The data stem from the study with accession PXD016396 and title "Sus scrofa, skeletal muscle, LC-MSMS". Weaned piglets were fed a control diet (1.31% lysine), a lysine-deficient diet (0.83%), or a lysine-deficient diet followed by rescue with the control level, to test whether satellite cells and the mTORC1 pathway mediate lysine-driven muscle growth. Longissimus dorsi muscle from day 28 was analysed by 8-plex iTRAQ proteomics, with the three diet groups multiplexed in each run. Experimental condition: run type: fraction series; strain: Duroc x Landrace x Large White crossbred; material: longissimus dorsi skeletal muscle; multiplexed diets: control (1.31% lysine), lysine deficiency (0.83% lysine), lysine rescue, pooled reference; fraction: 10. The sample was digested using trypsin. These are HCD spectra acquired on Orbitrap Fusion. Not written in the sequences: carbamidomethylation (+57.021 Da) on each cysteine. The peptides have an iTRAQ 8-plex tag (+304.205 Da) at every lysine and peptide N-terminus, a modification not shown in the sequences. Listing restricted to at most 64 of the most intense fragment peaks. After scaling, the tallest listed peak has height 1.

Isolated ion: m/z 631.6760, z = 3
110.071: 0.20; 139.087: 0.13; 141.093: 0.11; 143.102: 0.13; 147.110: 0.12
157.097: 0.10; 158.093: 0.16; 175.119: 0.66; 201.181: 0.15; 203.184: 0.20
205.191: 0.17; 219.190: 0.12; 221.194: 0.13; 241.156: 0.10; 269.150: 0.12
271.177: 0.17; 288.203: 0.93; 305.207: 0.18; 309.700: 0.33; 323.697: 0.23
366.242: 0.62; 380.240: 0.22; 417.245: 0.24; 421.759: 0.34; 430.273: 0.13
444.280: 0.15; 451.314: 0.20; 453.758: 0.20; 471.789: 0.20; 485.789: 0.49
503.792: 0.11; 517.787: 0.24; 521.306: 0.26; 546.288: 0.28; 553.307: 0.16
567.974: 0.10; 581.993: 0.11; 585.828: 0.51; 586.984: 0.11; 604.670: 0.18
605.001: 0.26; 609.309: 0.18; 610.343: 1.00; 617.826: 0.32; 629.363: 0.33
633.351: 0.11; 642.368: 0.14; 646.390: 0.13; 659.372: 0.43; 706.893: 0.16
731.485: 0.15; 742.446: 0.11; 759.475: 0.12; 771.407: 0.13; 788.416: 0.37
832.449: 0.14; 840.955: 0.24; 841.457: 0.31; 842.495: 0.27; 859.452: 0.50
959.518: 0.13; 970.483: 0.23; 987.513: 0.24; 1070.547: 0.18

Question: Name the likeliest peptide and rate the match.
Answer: RANLM[Oxidation]QAEIEELR
Probability correct: 0.99
Other possibilities: none

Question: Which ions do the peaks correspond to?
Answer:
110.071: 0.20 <none>; 139.087: 0.13 <none>; 141.093: 0.11 <none>; 143.102: 0.13 <none>; 147.110: 0.12 <none>
157.097: 0.10 <none>; 158.093: 0.16 <y1-NH3>; 175.119: 0.66 <y1>; 201.181: 0.15 <none>; 203.184: 0.20 <none>
205.191: 0.17 <none>; 219.190: 0.12 <none>; 221.194: 0.13 <none>; 241.156: 0.10 <none>; 269.150: 0.12 <none>
271.177: 0.17 <y2-NH3>; 288.203: 0.93 <y2>; 305.207: 0.18 <none>; 309.700: 0.33 <none>; 323.697: 0.23 <b3(2+)>
366.242: 0.62 <none>; 380.240: 0.22 <b4(2+)>; 417.245: 0.24 <y3>; 421.759: 0.34 <none>; 430.273: 0.13 <none>
444.280: 0.15 <none>; 451.314: 0.20 <none>; 453.758: 0.20 <b5(2+)>; 471.789: 0.20 <none>; 485.789: 0.49 <none>
503.792: 0.11 <none>; 517.787: 0.24 <b6(2+)>; 521.306: 0.26 <none>; 546.288: 0.28 <y4>; 553.307: 0.16 <b7(2+)>
567.974: 0.10 <none>; 581.993: 0.11 <none>; 585.828: 0.51 <none>; 586.984: 0.11 <none>; 604.670: 0.18 <none>
605.001: 0.26 <none>; 609.309: 0.18 <b8-NH3(2+)>; 610.343: 1.00 <precursor-CH4SO(3+)>; 617.826: 0.32 <b8(2+)>; 629.363: 0.33 <b3-NH3>
633.351: 0.11 <none>; 642.368: 0.14 <none>; 646.390: 0.13 <b3>; 659.372: 0.43 <y5>; 706.893: 0.16 <none>
731.485: 0.15 <a4>; 742.446: 0.11 <b4-NH3>; 759.475: 0.12 <b4>; 771.407: 0.13 <none>; 788.416: 0.37 <y6>
832.449: 0.14 <none>; 840.955: 0.24 <none>; 841.457: 0.31 <none>; 842.495: 0.27 <none>; 859.452: 0.50 <y7>
959.518: 0.13 <none>; 970.483: 0.23 <y8-NH3>; 987.513: 0.24 <y8>; 1070.547: 0.18 <y9-CH4SO>